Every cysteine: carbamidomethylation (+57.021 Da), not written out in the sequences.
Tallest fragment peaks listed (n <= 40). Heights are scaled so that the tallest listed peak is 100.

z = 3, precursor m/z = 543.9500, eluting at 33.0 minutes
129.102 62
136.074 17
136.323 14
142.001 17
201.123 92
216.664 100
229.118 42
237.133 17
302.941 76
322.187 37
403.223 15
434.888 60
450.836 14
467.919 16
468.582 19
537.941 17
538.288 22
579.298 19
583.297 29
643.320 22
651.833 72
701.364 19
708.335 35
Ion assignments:
m/z 322.187: y2
m/z 579.298: y4
m/z 708.335: y5
m/z 583.297: y9^2
m/z 651.833: y10^2
m/z 434.888: y10^3
m/z 701.364: y11^2
m/z 229.118: b2
m/z 643.320: y10-NH3^2
m/z 201.123: a2
m/z 537.941: precursor-H2O^3
m/z 237.133: int(VH)
Likeliest peptide: DLVHSNKKEQEFR 99%
Modified residues: none | Intensity explained: 55% | From protein: Thyroid hormone receptor-associated protein 3 (THRAP3, Q9Y2W1) | Species: Homo sapiens | Precursor neutral mass: 1628.828 Da | Order not fixed by the main ion series: D1-L2, S5-K8, Q10-E11, F12-R13

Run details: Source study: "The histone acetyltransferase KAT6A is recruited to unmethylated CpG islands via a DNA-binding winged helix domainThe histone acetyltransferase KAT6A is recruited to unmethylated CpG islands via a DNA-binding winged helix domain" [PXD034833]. The biological material was derived from Homo sapiens. Affinity purification–mass spectrometry to identify interaction partners of the histone acetyltransferase KAT6A. FLAG-HA-tagged wild-type KAT6A, a winged helix WH1 KQ-AA DNA-binding mutant and a FLAG-HA-GFP control were stably expressed in HEK293 cells and immunoprecipitated, in biological triplicates. The sample: strain: HEK293; material: cells; extract: FLAG immunoprecipitation. Protease: trypsin. Fragment spectra were generated by HCD and measured on Q Exactive HF.